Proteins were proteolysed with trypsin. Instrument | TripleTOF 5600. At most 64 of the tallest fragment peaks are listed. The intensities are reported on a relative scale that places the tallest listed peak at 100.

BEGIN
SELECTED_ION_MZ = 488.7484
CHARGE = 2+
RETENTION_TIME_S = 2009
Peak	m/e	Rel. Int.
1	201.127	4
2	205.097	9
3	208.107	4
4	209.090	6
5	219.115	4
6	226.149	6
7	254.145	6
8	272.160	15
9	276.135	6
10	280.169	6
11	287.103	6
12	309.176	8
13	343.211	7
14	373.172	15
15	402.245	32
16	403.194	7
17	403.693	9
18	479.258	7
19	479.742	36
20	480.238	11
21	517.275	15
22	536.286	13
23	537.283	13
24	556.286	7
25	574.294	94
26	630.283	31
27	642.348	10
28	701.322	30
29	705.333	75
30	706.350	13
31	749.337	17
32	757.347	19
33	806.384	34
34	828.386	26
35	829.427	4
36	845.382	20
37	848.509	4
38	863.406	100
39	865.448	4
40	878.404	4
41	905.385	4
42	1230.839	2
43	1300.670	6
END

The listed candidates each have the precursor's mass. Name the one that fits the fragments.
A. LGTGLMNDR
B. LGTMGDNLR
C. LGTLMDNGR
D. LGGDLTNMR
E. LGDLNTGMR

Answer: B

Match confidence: 99%
Labelled peaks: {"b(3)-H2O": 254.15, "b(3)": 272.16, "y(3)": 402.25, "b(4)": 403.19, "y(7)^2": 403.69, "parent-H2O^2": 479.74, "parent-NH3^2": 480.24, "y(4)": 517.28, "y(5)-H2O": 556.29, "y(5)": 574.29, "y(6)": 705.33, "y(7)": 806.38, "y(8)-H2O": 845.38, "y(8)": 863.41}